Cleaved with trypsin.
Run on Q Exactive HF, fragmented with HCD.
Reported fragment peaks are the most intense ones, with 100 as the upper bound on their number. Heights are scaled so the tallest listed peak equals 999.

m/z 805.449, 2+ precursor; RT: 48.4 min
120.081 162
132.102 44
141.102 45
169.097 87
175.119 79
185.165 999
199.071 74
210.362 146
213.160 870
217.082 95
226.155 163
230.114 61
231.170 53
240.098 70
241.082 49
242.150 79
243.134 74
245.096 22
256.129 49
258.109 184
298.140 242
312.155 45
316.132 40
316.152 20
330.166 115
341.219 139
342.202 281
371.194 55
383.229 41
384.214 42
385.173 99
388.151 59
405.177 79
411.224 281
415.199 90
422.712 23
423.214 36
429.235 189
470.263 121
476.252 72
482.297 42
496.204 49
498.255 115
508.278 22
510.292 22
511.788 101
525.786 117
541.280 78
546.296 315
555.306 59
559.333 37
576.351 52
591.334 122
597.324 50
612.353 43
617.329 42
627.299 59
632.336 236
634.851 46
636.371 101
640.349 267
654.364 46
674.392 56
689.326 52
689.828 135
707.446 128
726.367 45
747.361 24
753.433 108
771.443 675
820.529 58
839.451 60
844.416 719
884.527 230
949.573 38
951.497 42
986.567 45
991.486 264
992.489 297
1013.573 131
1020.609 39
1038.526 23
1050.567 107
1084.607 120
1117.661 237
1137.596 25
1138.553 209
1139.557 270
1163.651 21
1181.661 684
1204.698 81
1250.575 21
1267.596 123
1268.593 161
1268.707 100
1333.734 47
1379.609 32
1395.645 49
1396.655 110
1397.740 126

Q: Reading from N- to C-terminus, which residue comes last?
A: L/I = leucine or isoleucine.

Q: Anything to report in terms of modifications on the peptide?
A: Yes, this peptide has oxidation on M12.

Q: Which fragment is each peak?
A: y1 +I = 132.102, y2 +V = 231.170, y5 +PM[+15.9949]A = 546.296, y6 +K = 674.392, y7 +P = 771.443, y8 +L = 884.527, y9 +E = 1013.573, y10 +A = 1084.607, y11 +P = 1181.661, y11(2+) = 591.334, y12(2+) +S = 634.851, y13 +E = 1397.740, b2 +VL = 213.160, b3 +E = 342.202, b4 +S = 429.235, b6 +PA = 597.324, b7 +E = 726.367, b8 +L = 839.451, y5-CH4SO = 482.297, y7-CH4SO = 707.446, y8-CH4SO = 820.529, y9-CH4SO = 949.573, y10-CH4SO = 1020.609, y11-CH4SO = 1117.661, y11-H2O = 1163.651, y11-CH4SO(2+) = 559.333, y12-CH4SO = 1204.698, y13-CH4SO = 1333.734, b4-H2O = 411.224, b5-H2O = 508.278, a2 = 185.165, int(PA-CO) = 141.102, int(PA) = 169.097, int(ES-H2O) = 199.071, int(ES) = 217.082, int(PK) = 226.155, int(LE) = 243.134, int(PM[+15.9949]) = 245.096, int(SPA) = 256.129, int(PAE) = 298.140, int(LES-H2O) = 312.155, int(PM[+15.9949]A) = 316.132, int(LES) = 330.166, int(ESPA) = 385.173, int(PM[+15.9949]AV) = 415.199, int(PKPM[+15.9949]A) = 541.280, int(PAELPK) = 636.371, int(PKPM[+15.9949]AV) = 640.349

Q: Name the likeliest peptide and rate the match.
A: VLESPAELPKPM[+15.9949]AVI [99%]
Likely interfering peptide: VIQEFFPDSQLER/2 at m/z 804.41, with y1 = 175.119, b3 = 341.219, b4 = 470.263, b5 = 617.329, y5 = 632.336, y6 = 747.361, y7 = 844.416, y8 = 991.486, y9 = 1138.553, y10 = 1267.596